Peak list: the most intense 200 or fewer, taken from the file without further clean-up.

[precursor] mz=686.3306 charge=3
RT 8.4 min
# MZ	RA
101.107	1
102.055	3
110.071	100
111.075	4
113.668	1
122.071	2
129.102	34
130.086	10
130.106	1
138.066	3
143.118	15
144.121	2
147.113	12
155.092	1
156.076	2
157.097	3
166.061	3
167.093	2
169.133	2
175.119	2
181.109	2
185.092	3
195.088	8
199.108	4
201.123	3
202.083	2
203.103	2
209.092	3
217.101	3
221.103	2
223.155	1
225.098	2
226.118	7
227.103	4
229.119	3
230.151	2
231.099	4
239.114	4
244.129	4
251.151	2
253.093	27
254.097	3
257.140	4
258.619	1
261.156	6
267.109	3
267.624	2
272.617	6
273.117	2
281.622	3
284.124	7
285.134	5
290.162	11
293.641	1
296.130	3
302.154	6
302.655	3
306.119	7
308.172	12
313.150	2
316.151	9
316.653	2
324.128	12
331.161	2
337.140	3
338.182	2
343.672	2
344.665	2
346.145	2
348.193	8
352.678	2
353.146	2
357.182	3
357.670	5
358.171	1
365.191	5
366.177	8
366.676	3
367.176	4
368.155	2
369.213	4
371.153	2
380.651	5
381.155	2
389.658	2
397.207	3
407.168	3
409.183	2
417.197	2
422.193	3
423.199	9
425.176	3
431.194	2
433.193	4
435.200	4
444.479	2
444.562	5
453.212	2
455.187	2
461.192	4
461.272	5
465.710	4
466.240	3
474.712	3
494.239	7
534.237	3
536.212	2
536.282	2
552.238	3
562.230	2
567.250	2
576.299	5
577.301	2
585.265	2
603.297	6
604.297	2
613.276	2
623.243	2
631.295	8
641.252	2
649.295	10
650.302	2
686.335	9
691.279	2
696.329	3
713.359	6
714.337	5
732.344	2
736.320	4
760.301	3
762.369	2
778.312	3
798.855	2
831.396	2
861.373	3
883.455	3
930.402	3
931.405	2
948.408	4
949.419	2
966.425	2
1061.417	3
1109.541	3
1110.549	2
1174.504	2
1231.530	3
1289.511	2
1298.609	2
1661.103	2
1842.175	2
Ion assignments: y1 at 147.11, y2 at 261.16, y4 at 461.27, y5 at 576.30, y6 at 713.36, y6²⁺ at 357.18, y8 at 883.46, b3 at 308.17, b4 at 365.19, b5 at 494.24, b6 at 631.30, b6²⁺ at 316.15, b7 at 732.34, b8²⁺ at 431.19, b9 at 948.41, b9²⁺ at 474.71, b11 at 1174.50, b12 at 1231.53, b15²⁺ at 798.86, y1-H2O at 129.10, y1-NH3 at 130.09, y2-NH3 at 244.13, y3-NH3 at 331.16, y6-NH3 at 696.33, b3-H2O at 290.16, b6-H2O at 613.28, b7-H2O at 714.34, b7-H2O²⁺ at 357.67, b8-H2O²⁺ at 422.19, b9-H2O at 930.40, b9-H2O²⁺ at 465.71, a2 at 143.12, a5 at 466.24, a6 at 603.30, int. SP-CO at 157.10, int. HG-CO at 167.09, int. SP at 185.09, int. HG at 195.09, int. PE-CO at 199.11, int. IS at 201.12, int. SN at 202.08, int. TE-CO at 203.10, int. PE-H2O at 209.09, int. HT-H2O at 221.10, int. LH-CO at 223.16, int. HD-CO at 225.10, int. PE at 227.10, int. DI at 229.12, int. TE at 231.10, int. HT at 239.11, int. LH at 251.15, int. HD at 253.09, int. EH at 267.11, int. PEG at 284.12, int. HGE-H2O at 306.12, int. HGE at 324.13, int. IHD at 366.18, int. EHT at 368.16, int. SPEG at 371.15, int. PEGI at 397.21, int. GIHD at 423.20, int. GEHT at 425.18, int. HDIS at 453.21, int. HTES at 455.19, int. HGEH at 461.19, int. PEGIHD at 649.30, imm. K at 101.11, imm. E at 102.06, imm. H at 110.07, imm. H 13C at 111.08, y1-H2O 13C at 130.11, a2 13C at 144.12, int. HD 13C at 254.10, b6²⁺ 13C at 316.65, b7-H2O²⁺ 13C at 358.17, y5 13C at 577.30, a6 13C at 604.30, int. PEGIHD 13C at 650.30, b9-H2O 13C at 931.41, b9 13C at 949.42
Call: GLHGEHTESPEGIHDISNK
Estimated probability: 99%
Mods: none; Chemical formula: C86H133N27O32; Theoretical neutral mass: 2055.9610 Da; Precursor mass error: +4.4 ppm; Cleavages seen: 14 of 18; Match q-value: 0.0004; Stretches of unproven order: G1-H3, P10-E11, I16-S17

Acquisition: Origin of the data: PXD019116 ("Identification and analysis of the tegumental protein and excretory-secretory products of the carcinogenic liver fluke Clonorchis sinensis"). Species in the dataset: Rattus norvegicus and Clonorchis sinensis. Cleaved with trypsin. The mass spectrometer used for acquisition was LTQ Orbitrap Elite.